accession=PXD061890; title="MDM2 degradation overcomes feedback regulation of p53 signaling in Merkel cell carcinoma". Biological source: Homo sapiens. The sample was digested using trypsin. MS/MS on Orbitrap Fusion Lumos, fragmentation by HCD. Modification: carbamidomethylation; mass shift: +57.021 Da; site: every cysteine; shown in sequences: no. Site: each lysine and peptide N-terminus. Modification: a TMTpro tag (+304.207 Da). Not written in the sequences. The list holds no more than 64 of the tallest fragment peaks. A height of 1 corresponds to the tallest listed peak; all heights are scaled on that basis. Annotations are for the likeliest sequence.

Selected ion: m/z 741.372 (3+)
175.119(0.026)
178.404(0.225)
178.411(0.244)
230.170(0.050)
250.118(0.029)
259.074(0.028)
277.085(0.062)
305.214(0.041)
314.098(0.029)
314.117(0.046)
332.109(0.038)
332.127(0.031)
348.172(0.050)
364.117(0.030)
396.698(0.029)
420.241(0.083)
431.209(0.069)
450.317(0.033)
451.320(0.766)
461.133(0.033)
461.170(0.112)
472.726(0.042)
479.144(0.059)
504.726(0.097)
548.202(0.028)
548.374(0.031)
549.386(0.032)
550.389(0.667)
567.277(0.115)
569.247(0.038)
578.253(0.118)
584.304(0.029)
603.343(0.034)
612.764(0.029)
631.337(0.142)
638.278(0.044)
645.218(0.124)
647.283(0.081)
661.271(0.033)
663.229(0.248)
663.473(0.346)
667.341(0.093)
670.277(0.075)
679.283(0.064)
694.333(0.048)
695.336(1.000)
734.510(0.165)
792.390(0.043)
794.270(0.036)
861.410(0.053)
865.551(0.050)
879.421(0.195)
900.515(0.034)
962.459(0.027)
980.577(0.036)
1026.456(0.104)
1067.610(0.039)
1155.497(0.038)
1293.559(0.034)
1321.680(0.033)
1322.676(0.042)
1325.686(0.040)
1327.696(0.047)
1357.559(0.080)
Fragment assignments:
int(M[+15.9949]E-H2O): 259.074
int(M[+15.9949]E): 277.085
whole tag: 305.214
int(ESD-H2O): 314.098
int(PSM[+15.9949]-H2O): 314.117
int(ESD): 332.109
int(PSM[+15.9949]): 332.127
int(SM[+15.9949]E): 364.117
b1: 420.241
y1: 451.320
int(PSM[+15.9949]E): 461.170
int(M[+15.9949]ESD): 479.144
int(PSM[+15.9949]ES): 548.202
y2: 550.389
b2: 567.277
b3-CH4SO: 631.337
int(PSM[+15.9949]ESD): 663.229
y3: 663.473
a3: 667.341
b3: 695.336
y4: 734.510
b4: 792.390
b5-H2O: 861.410
y5: 865.551
b5: 879.421
b6-CH4SO: 962.459
y6: 980.577
b6: 1026.456
y7: 1067.610
b7: 1155.497
b9-CH4SO: 1293.559
y9-H2O: 1325.686
b9: 1357.559
Peptide call: DM[+15.9949]QPSM[+15.9949]ESDMALVK
Match confidence: 99%
PTMs: oxidation on M2 and oxidation on M6
Elemental formula: C80[13C]14H158N18[15N]4O32S3
Theoretical neutral mass: 2221.0926 Da
Bond coverage: 13 of 13
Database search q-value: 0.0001
From protein: Microtubule-associated protein 4 (MAP4, P27816)
Residues: 291-304
Organism: Homo sapiens